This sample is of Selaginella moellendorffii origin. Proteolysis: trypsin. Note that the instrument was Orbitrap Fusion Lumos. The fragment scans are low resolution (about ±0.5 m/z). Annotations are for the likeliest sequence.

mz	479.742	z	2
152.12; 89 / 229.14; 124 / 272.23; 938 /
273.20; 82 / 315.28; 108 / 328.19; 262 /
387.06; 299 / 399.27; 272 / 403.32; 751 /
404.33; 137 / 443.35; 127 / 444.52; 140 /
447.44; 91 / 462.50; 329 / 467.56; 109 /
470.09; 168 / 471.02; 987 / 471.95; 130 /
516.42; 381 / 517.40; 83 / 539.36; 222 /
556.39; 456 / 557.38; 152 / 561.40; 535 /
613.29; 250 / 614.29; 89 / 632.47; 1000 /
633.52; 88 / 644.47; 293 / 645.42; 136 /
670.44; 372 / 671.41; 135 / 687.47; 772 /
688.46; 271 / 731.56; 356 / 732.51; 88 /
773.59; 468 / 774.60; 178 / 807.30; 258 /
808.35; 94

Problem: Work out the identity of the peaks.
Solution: y2 at 272.23; y3 at 403.32; y4 at 516.42; y5 at 644.47; y6 at 773.59; y7^2 at 444.52; b3 at 315.28; b4 at 443.35; b5 at 556.39; b6 at 687.47; b5-NH3 at 539.36; b6-NH3 at 670.44; prec-H2O^2 at 471.02; y3 iso1 at 404.33; y4 iso1 at 517.40; b5 iso1 at 557.38; y5 iso1 at 645.42; b6-NH3 iso1 at 671.41; b6 iso1 at 688.46; y6 iso1 at 774.60

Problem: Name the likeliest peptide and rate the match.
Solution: ANEQLMPR (confidence 99%)

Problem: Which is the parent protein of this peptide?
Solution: Uncharacterized protein (SELMODRAFT_438826, D8QZQ0), residues 297 to 304 (other genes whose proteins hold it: 4).